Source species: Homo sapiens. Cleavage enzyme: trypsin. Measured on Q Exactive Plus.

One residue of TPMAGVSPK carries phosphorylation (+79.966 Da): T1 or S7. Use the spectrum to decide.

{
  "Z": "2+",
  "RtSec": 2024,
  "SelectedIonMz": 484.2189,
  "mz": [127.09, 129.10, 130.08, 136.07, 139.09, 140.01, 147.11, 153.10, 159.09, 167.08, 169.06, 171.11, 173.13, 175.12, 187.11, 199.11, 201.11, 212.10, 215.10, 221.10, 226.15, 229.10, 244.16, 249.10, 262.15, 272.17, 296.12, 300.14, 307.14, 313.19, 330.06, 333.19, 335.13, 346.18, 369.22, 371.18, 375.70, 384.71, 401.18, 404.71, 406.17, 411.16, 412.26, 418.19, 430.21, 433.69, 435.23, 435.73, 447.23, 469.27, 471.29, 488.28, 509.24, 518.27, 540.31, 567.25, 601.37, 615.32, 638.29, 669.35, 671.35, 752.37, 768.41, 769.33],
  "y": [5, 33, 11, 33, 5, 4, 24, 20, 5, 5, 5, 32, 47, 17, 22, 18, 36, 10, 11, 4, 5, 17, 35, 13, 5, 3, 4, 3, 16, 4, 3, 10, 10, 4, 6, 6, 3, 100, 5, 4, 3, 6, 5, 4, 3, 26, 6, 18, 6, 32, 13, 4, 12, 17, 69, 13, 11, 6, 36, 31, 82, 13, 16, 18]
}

S7 carries the modification: TPMAGVS(+79.97)PK. The fragment evidence, b2+ at 199.11, y8++ at 433.69 and y6+ at 638.29, agrees with S7 but not with T1.

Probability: 99%
Assigned peaks:
- 147.11: y1+ +K
- 244.16: y2+ +P
- 411.16: y3+ +S(+79.97)
- 567.25: y5+ +GV
- 638.29: y6+ +A
- 769.33: y7+ +M
- 433.69: y8++ +P
- 199.11: b2+ +TP
- 401.18: b4+ +MA
- 129.10: y1-H2O+
- 130.08: y1-NH3+
- 226.15: y2-H2O+
- 313.19: y3-H3PO4+
- 412.26: y4-H3PO4+
- 469.27: y5-H3PO4+
- 540.31: y6-H3PO4+
- 671.35: y7-H3PO4+
- 384.71: y8-H3PO4++
- 171.11: a2+
- 435.23: precursor-H3PO4++
- 229.10: internal-PM